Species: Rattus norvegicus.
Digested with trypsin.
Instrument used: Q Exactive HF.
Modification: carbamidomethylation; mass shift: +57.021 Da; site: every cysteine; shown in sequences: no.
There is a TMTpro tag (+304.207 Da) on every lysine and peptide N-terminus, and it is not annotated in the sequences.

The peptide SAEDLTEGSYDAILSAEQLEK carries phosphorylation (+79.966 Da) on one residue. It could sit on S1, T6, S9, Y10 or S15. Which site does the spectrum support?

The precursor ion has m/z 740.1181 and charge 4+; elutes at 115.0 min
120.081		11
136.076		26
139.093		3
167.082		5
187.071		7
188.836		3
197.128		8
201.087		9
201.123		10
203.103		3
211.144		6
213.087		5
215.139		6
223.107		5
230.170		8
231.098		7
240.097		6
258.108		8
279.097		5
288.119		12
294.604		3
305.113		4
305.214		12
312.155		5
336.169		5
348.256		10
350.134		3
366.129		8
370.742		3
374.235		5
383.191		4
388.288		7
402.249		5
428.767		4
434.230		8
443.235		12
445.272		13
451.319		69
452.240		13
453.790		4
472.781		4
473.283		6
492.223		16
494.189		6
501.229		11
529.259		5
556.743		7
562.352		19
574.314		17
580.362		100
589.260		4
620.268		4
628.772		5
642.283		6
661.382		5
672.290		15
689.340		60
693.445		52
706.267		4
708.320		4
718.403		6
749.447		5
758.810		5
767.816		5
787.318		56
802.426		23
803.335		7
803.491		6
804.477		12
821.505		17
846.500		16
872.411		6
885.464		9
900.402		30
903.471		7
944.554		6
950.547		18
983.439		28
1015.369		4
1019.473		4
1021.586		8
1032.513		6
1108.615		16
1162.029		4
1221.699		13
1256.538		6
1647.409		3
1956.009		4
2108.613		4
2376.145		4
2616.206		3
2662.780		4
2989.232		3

b3 at 672.290, b4 at 787.318 and b5 at 900.402 can be matched with the modification on S1, but not with it on T6. The site that agrees with b3 at 672.290, b4 at 787.318 and b5 at 900.402 is S1 and not S9. The evidence from b3 at 672.290, b4 at 787.318 and b5 at 900.402 fits S1 and not Y10. The modification lies on S1, hence S[+79.9663]AEDLTEGSYDAILSAEQLEK.

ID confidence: 99%
Peak assignments: {"451.32": "y1 +K", "580.36": "y2 +E", "693.45": "y3 +L", "821.51": "y4 +Q", "950.55": "y5 +E", "1021.59": "y6 +A", "1108.62": "y7 +S", "1221.70": "y8 +L", "672.29": "b3 +S[+79.9663]AE", "787.32": "b4 +D", "900.40": "b5 +L", "562.35": "y2-H2O", "803.49": "y4-H2O", "804.48": "y4-NH3", "402.25": "y4-H2O++", "445.27": "b2-H3PO4", "574.31": "b3-H3PO4", "689.34": "b4-H3PO4", "802.43": "b5-H3PO4", "903.47": "b6-H3PO4", "983.44": "b6-H2O", "1032.51": "b7-H3PO4", "1256.54": "b9-H2O", "872.41": "a5", "187.07": "internal-EG", "197.13": "internal-LT-H2O", "201.09": "internal-AE", "201.12": "internal-LS", "203.10": "internal-TE-CO", "213.09": "internal-TE-H2O", "215.14": "internal-LT", "231.10": "internal-TE", "240.10": "internal-EQ-H2O", "258.11": "internal-EQ", "279.10": "internal-YD", "288.12": "internal-TEG", "350.13": "internal-YDA", "366.13": "internal-SYD", "136.08": "imm Y", "305.21": "whole tag"}